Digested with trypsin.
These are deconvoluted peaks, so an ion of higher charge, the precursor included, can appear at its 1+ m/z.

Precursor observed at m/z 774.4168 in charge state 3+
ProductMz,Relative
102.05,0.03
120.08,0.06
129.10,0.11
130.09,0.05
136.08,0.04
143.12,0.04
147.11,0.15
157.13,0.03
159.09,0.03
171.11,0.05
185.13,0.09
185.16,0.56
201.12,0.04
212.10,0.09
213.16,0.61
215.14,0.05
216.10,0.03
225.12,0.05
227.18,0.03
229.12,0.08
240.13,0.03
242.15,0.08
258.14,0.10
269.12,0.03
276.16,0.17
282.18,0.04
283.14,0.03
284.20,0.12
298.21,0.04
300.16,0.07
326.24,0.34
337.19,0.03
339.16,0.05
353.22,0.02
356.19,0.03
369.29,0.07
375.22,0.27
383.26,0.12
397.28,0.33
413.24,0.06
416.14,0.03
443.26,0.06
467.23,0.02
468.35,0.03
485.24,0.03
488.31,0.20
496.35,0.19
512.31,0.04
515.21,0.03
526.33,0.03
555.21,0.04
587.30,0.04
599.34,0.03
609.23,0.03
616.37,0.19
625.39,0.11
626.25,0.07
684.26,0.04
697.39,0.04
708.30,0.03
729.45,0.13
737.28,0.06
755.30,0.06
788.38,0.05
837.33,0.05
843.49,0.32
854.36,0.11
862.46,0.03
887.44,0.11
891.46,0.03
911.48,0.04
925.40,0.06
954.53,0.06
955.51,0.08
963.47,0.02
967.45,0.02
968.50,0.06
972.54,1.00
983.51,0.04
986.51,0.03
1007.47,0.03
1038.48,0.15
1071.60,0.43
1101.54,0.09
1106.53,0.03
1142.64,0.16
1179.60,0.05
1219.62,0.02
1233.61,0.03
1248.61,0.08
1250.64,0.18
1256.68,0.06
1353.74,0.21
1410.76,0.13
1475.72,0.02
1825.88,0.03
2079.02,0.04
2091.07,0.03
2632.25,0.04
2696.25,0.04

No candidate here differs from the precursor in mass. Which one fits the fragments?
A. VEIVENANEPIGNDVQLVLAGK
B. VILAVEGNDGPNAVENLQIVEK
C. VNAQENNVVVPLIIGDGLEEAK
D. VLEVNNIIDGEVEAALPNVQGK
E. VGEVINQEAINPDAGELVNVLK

Which one? B, VILAVEGNDGPNAVENLQIVEK.

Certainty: near certain
Ions assigned:
972.54 y8
213.16 b2
185.16 a2
1071.60 y9
326.24 b3
397.28 b4
843.49 y7
375.22 y3
1353.74 y12
488.31 y4
616.37 y5
496.35 b5
1250.64 b13
276.16 y2
1142.64 y10
147.11 y1
1410.76 y13
729.45 y6
284.20 internal LAV
129.10 y1-H2O
625.39 b6
258.14 y2-H2O
212.10 internal PN
185.13 internal LA
955.51 y8-NH3
229.12 internal VE
242.15 internal LQ
300.16 internal AVE
369.29 a4
968.50 b10
954.53 y8-H2O
413.24 internal LAVE
1256.68 y11
1179.60 b12
130.09 y1-NH3
171.11 internal AV
911.48 b9
201.12 internal VE-CO
143.12 internal AV-CO
298.21 internal ILA
599.34 y5-NH3
468.35 a5
356.19 internal NLQ
1233.61 b13-NH3
1825.88 y17
416.14 internal EGND
102.05 E immonium
227.18 internal IL
269.12 internal GPN
283.14 internal PNA
157.13 internal LA-CO
485.24 internal ENLQ
2091.07 y20-H2O